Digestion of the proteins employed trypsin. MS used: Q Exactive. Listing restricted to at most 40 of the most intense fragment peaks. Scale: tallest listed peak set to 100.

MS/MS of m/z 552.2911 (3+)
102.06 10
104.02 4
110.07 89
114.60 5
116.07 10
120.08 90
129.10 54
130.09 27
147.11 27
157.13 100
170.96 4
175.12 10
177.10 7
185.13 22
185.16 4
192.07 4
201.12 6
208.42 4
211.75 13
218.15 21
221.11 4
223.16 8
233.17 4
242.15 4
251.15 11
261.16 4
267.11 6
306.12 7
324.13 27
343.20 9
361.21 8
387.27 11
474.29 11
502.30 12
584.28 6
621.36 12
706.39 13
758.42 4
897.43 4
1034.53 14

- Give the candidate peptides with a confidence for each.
  ALGEHLFEHFIE(+14.02)AK, 90%

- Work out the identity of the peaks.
  E immonium = 102.06, H immonium = 110.07, F immonium = 120.08, y1-H2O = 129.10, y1-NH3 = 130.09, y1 = 147.11, a2 = 157.13, b2 = 185.13, y2-NH3 = 201.12, y2 = 218.15, int HL-CO = 223.16, int LF-CO = 233.17, b3 = 242.15, int HL = 251.15, int LF = 261.16, int EH = 267.11, int GEH-H2O = 306.12, int GEH = 324.13, y3-H2O = 343.20, y3 = 361.21, y4 = 474.29, y5 = 621.36, y6 = 758.42, y8 = 1034.53

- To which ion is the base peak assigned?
  Identity of m/z 157.13: a2 - the first 2 residues (AL), charge 1+, minus CO.

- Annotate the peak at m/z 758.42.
  The peak at m/z 758.42 belongs to y6, i.e. the last 6 residues (HFIEAK), charge 1+.